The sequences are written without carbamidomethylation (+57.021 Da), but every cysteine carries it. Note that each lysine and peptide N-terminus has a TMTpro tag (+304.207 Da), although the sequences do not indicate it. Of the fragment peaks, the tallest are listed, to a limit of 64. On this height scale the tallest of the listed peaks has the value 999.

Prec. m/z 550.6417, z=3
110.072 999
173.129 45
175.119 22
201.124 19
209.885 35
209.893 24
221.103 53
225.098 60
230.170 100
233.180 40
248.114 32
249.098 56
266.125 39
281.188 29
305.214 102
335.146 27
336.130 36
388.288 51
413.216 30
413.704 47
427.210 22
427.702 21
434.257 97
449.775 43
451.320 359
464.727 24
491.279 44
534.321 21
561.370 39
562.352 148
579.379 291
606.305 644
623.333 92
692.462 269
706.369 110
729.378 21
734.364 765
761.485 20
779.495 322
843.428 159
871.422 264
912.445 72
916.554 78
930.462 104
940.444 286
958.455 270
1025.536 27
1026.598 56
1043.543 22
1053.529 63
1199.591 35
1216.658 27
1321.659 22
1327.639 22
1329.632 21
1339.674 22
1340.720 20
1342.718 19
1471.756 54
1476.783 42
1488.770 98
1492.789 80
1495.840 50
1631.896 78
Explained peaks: [(451.320, "y1"), (579.379, "y2"), (692.462, "y3"), (779.495, "y4"), (916.554, "y5"), (1216.658, "y8"), (434.257, "b1"), (491.279, "b2"), (606.305, "b3"), (734.364, "b4"), (871.422, "b5"), (958.455, "b6"), (1199.591, "b8"), (561.370, "y2-H2O"), (562.352, "y2-NH3"), (761.485, "y4-H2O"), (449.775, "y5-H2O^2+"), (1026.598, "y6-H2O"), (427.210, "b5-H2O^2+"), (427.702, "b5-NH3^2+"), (940.444, "b6-H2O"), (1053.529, "b7-H2O"), (706.369, "a4"), (843.428, "a5"), (930.462, "a6"), (173.129, "int. SL-CO"), (201.124, "int. SL"), (225.098, "int. HS"), (266.125, "int. QH"), (110.072, "immonium H"), (305.214, "tag ion")]
Suggested sequence: EGDQHSLQK
Confidence: secure, 99%
Lower-ranked matches: n/a
Modified residues: only the fixed ones
Precursor mass error: +0.2 ppm
Explained intensity: 81%
Bonds covered: 8 of 8
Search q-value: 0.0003
Protein: Neuroblastoma-amplified sequence (NBAS, A0A9F2KUJ8)
Stretches of unproven order: none

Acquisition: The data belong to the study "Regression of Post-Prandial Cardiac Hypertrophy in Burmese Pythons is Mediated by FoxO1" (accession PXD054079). The sample was obtained from Python bivittatus. Sample details: material: heart ventricle tissue; mixed: pooled feeding timepoints (TMT multiplex). Protein cleavage by trypsin. Recorded on Q Exactive HF-X. Charge deconvolution was applied to those fragments whose charge was readable.